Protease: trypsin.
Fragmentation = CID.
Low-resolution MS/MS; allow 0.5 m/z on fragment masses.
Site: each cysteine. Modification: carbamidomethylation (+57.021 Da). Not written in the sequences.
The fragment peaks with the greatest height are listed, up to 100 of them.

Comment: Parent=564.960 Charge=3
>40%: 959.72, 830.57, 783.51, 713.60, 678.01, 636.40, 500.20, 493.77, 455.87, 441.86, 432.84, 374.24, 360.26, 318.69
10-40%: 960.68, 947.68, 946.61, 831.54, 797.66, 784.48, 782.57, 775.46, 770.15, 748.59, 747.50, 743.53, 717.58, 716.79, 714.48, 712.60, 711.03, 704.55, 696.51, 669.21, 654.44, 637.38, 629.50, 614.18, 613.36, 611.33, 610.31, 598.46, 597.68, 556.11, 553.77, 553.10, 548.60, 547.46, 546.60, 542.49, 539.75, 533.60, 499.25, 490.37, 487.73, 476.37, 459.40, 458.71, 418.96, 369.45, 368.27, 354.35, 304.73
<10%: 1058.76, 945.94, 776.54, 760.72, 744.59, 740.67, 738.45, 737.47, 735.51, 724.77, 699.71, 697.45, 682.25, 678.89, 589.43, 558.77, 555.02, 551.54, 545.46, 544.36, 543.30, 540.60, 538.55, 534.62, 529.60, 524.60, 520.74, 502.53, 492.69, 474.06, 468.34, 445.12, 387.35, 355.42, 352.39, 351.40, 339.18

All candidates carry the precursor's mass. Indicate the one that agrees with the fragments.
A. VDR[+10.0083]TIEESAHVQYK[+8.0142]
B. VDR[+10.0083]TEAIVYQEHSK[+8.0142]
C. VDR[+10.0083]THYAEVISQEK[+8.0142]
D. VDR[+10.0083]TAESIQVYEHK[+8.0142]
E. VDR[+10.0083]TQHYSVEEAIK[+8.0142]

Answer: E

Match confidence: high
Assignments: 468.34 (y(4)) | 696.51 (y(6)) | 783.51 (y(7)) | 946.61 (y(8)) | 474.06 (y(8) 2+) | 542.49 (y(9) 2+) | 493.77 (y(12) 3+) | 797.66 (y(13) 2+) | 747.50 (b(6)) | 374.24 (b(6) 2+) | 455.87 (b(7) 2+) | 499.25 (b(8) 2+) | 613.36 (b(10) 2+) | 678.01 (b(11) 2+) | 713.60 (b(12) 2+) | 770.15 (b(13) 2+) | 697.45 (y(6) iso1) | 748.59 (b(6) iso1) | 784.48 (y(7) iso1) | 947.68 (y(8) iso1)